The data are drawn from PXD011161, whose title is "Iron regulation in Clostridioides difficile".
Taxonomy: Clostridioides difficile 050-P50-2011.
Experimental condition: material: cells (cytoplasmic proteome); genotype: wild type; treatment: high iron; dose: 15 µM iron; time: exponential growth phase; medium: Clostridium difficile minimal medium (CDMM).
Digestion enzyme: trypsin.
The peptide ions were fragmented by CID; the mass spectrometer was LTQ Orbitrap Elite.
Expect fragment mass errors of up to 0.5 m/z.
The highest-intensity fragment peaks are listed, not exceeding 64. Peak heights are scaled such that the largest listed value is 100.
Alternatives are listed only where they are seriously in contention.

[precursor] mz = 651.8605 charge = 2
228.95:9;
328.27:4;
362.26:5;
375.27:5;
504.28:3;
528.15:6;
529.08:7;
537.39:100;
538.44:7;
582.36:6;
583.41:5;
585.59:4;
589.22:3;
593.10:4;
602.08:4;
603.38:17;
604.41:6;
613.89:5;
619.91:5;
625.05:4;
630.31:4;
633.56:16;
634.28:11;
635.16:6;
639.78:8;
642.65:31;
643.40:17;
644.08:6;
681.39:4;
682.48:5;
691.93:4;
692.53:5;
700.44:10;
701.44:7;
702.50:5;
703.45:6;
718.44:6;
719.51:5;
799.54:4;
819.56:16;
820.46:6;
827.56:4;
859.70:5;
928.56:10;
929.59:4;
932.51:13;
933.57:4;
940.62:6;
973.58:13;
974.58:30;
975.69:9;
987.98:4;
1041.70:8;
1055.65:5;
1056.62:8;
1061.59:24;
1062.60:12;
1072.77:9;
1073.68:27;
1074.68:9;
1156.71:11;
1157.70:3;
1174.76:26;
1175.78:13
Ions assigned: y3+ (375.27) | y4+ (504.28) | y5+ (603.38) | y6+ (718.44) | y7+ (819.56) | y8+ (932.51) | y9+ (1061.59) | y10+ (1174.76) | b6+ (700.44) | b7+ (799.54) | b8+ (928.56) | b9+ (1041.70) | b10+ (1156.71) | b6-H2O+ (682.48) | parent-H2O++ (642.65) | y5+ isotope (604.41) | y7+ isotope (820.46) | b8+ isotope (929.59) | y8+ isotope (933.57) | y9+ isotope (1062.60) | y10+ isotope (1175.78)
Suggested sequence: KLELTDVELDK
Certainty: 99%
Modified residues: none
Molecular formula: C57H99N13O21
Theoretical neutral mass: 1301.7078 Da
Explained intensity: 36%
Neutral mass: 1301.706 Da